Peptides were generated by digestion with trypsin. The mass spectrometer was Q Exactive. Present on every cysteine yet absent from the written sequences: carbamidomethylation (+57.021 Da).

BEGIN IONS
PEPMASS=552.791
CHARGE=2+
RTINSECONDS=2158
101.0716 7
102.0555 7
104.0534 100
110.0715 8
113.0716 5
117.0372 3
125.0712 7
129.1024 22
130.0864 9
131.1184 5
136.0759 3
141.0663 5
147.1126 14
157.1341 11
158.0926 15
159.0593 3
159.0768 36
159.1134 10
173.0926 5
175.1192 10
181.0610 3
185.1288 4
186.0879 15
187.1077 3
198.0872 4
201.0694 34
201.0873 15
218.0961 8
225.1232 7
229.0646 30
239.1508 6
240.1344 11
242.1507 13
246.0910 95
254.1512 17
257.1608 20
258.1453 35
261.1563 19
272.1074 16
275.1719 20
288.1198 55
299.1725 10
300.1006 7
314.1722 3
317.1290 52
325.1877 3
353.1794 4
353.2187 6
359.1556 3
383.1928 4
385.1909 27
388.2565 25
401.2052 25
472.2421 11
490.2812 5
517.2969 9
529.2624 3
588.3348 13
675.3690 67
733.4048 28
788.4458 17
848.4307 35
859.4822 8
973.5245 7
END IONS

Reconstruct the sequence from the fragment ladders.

The neutral mass is 1103.567 Da for the 2+ precursor at m/z 552.791.

With water plus a proton (19.018) as the starting point, the y ladder from the C-terminus reads:
y1 147.1126: +128.0948 = K
y2 275.1719: +128.0593 = Q
y3 388.2565: +113.0846 = L/I
y4 517.2969: +129.0404 = E
y5 588.3348: +71.0379 = A
y6 675.3690: +87.0342 = S
y7 788.4458: +113.0768 = L/I
y8 859.4822: +71.0364 = A
y9 973.5245: +114.0423 = N
Gap between the last y ion and the whole peptide (MH+): 131.05 = M

Starting from a proton (1.007), the b series reads from the N-terminus:
b2 246.0910: +245.0837 = tentatively M + N, order unknown
b3 317.1290: +71.0380 = A

MNAISAELQK, calculated mass 1103.564 Da, is the peptide that was matched. The masses do not tell L from I, so that choice is not read from the ladders.

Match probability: 99%
Assigned peaks: Q immonium (101.0716) | E immonium (102.0555) | M immonium (104.0534) | y1-H2O (129.1024) | y1-NH3 (130.0864) | internal SA-H2O (141.0663) | y1 (147.1126) | internal AI-CO (157.1341) | internal NA-CO (158.0926) | internal SA (159.0768) | internal AE-CO (173.0926) | internal AI (185.1288) | internal NA (186.0879) | internal AE (201.0873) | a2 (218.0961) | b2-NH3 (229.0646) | internal LQ (242.1507) | b2 (246.0910) | y2-H2O (257.1608) | y2-NH3 (258.1453) | y2 (275.1719) | internal SAE (288.1198) | internal NAI (299.1725) | b3-NH3 (300.1006) | internal AEL (314.1722) | b3 (317.1290) | y3 (388.2565) | internal ISAE (401.2052) | y4 (517.2969) | y5 (588.3348) | y6 (675.3690) | y7 (788.4458) | y8 (859.4822) | y9 (973.5245)